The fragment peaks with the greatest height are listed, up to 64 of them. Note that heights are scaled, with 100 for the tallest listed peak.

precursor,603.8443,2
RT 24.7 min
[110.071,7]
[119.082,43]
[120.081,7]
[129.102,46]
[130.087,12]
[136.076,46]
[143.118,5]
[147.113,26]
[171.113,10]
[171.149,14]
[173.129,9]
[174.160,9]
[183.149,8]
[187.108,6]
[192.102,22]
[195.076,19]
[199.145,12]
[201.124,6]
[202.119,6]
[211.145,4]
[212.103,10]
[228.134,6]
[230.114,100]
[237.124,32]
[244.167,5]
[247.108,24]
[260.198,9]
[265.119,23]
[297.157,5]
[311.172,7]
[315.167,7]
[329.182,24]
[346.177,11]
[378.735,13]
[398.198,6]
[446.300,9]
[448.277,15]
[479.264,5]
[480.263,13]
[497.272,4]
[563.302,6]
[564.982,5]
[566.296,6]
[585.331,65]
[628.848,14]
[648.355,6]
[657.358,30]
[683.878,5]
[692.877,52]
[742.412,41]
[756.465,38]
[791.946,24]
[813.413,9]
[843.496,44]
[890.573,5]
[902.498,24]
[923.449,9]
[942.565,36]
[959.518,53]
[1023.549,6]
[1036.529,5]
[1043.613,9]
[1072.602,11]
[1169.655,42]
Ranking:
1. YTVSPNVSVLK, 0.99
Mods: none; Theoretical neutral mass: 1205.6656 Da; Mass error: +7.0 ppm; Explained intensity: 33%; Bond coverage: 7 of 10; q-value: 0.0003; Protein match: Coenzyme F420 hydrogenase subunit beta (frcB, Q6LZ12); Protein positions: 76-86; Organism: Methanococcus maripaludis; Residues whose order the peaks leave open: P5-V7, S8-V9
Marked peaks: 147.113: y1; 260.198: y2; 446.300: y4; 756.465: y7; 378.735: y7 2+; 843.496: y8; 942.565: y9; 1043.613: y10; 265.119: b2; 129.102: y1-H2O; 130.087: y1-NH3; 247.108: b2-H2O; 346.177: b3-H2O; 237.124: a2; 311.172: int PNV; 497.272: int PNVSV; 136.076: immonium Y

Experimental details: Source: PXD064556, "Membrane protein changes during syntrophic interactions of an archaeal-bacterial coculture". The study covers Nitratidesulfovibrio vulgaris str. Hildenborough and Methanococcus maripaludis S2. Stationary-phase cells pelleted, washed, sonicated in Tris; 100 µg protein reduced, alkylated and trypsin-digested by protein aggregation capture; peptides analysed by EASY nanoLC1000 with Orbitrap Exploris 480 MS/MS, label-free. Sample conditions: treatment: monoculture; material: whole cells; medium: CCMA medium, anaerobic, 37 °C; time: stationary phase. The protein sample was treated with trypsin for digestion. Recorded with HCD fragmentation (instrument: Orbitrap Exploris 480).